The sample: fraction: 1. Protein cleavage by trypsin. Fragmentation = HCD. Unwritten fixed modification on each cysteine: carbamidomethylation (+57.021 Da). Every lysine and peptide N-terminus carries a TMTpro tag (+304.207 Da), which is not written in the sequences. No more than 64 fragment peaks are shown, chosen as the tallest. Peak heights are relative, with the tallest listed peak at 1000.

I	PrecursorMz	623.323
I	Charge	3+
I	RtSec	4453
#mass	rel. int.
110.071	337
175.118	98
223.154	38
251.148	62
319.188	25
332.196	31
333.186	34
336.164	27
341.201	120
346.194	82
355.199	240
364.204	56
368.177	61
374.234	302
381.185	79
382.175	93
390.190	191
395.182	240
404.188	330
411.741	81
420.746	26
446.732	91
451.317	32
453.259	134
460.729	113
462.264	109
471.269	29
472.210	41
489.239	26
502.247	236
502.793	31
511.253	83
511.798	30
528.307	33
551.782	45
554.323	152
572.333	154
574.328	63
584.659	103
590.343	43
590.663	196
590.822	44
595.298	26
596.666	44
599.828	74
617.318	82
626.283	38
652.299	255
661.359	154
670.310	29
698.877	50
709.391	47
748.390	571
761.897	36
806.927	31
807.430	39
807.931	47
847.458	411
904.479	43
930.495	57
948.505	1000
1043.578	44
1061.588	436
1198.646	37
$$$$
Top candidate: S[+79.9663]PTHLTVSSTNALR (99%)
Modified residues: phosphorylation on S1 | Chemical formula: C70[13C]7H132N21[15N]2O28P | Theoretical neutral mass: 1866.9525 Da | Share of listed intensity explained: 74% | Bond coverage: 9 of 13 | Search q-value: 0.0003 | Order taken from the database: P2-T3, T10-L13
Ion assignments:
| m/z | ion |
|---|---|
| 110.071 | Imm-H |
| 175.118 | y(1) |
| 223.154 | internal HL-CO |
| 251.148 | internal HL |
| 336.164 | internal PTH |
| 355.199 | b(4)-H3PO4^2+ |
| 395.182 | b(4)-H2O^2+ |
| 404.188 | b(4)^2+ |
| 411.741 | b(5)-H3PO4^2+ |
| 460.729 | b(5)^2+ |
| 462.264 | b(6)-H3PO4^2+ |
| 472.210 | b(1) |
| 502.247 | b(6)-H2O^2+ |
| 511.253 | b(6)^2+ |
| 511.798 | b(7)-H3PO4^2+ |
| 551.782 | b(7)-H2O^2+ |
| 572.333 | b(3)-H3PO4 |
| 574.328 | y(5) |
| 590.663 | parent-H3PO4^3+ |
| 590.822 | y(11)-H2O^2+ |
| 595.298 | b(8)-H2O^2+ |
| 599.828 | y(11)^2+ |
| 617.318 | parent-H2O^3+ |
| 652.299 | b(3)-H2O |
| 661.359 | y(6) |
| 670.310 | b(3) |
| 698.877 | y(13)^2+ |
| 709.391 | b(4)-H3PO4 |
| 748.390 | y(7) |
| 847.458 | y(8) |
| 930.495 | y(9)-H2O |
| 948.505 | y(9) |
| 1043.578 | y(10)-H2O |
| 1061.588 | y(10) |
| 1198.646 | y(11) |